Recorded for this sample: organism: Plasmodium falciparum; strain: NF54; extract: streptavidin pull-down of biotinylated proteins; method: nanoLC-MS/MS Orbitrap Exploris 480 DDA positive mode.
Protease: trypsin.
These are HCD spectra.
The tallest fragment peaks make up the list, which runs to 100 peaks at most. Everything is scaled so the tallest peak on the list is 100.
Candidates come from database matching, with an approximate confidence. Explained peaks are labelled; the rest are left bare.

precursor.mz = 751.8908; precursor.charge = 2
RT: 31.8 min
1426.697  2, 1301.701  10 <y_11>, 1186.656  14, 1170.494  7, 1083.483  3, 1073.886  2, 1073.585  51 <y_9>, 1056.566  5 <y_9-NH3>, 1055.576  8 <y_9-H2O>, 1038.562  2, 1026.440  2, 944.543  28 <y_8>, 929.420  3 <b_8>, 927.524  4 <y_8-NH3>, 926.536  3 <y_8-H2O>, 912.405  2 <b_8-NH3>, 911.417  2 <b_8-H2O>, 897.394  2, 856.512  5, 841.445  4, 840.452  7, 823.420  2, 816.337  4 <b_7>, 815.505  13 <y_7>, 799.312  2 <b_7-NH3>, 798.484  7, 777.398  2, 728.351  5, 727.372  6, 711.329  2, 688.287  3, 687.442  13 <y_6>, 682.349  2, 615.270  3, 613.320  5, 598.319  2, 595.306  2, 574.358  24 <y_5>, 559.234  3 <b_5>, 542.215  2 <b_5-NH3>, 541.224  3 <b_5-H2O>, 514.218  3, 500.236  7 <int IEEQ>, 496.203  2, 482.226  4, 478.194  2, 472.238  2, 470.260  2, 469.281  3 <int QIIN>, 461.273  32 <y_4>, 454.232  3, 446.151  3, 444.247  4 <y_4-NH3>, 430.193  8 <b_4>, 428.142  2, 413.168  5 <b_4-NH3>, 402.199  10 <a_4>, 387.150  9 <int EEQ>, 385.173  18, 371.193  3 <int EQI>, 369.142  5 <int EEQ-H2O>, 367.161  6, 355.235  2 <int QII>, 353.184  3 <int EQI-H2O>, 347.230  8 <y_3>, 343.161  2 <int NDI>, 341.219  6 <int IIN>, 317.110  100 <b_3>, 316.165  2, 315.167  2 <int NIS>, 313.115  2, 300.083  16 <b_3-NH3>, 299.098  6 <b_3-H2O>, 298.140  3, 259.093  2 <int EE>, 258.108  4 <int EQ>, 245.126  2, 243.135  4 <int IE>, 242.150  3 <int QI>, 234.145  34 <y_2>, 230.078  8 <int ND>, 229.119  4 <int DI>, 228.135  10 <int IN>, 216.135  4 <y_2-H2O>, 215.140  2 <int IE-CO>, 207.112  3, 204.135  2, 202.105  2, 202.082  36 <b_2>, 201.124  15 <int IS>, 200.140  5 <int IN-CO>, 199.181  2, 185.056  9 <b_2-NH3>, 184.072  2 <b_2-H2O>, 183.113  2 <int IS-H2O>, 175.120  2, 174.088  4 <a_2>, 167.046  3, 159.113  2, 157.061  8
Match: SNDIEEQIINISK
ID confidence: very high, 99%
Mass error: +3.1 ppm | Intensity explained: 77% | Bond coverage: 10 of 12 | Stretches of unproven order: S1-N2, S12-K13